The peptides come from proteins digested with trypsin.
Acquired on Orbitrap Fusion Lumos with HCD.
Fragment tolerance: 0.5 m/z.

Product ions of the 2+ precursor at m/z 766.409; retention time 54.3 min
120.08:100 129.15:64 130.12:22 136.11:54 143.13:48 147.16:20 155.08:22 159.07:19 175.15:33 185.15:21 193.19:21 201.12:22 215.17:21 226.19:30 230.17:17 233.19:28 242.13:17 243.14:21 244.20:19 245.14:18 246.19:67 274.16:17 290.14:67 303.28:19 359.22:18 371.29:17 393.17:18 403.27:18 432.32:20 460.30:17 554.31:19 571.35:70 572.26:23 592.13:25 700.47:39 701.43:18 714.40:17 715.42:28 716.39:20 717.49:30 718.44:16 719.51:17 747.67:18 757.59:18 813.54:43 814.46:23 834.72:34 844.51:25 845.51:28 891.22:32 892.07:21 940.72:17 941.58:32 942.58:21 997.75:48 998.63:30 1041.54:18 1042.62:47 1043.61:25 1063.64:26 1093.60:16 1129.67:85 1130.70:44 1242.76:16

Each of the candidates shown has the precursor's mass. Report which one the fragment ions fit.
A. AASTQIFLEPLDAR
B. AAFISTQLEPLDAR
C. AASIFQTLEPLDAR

B
The b and y ion matches total 9 for A, 13 for B and 9 for C.

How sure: 0.99
Peak assignments: 120.08 imm F; 1129.67 y10; 571.35 y5; 246.19 y2; 290.14 b3; 143.13 b2; 1042.62 y9; 1130.70 y10 M+1; 813.54 y7; 700.47 y6; 175.15 y1; 941.58 y8; 1043.61 y9 M+1; 572.26 y5 M+1; 942.58 y8 M+1; 554.31 y5-NH3; 757.59 prec-H2O²⁺; 1041.54 b10-NH3; 403.27 b4; 719.51 b7; 1242.76 y11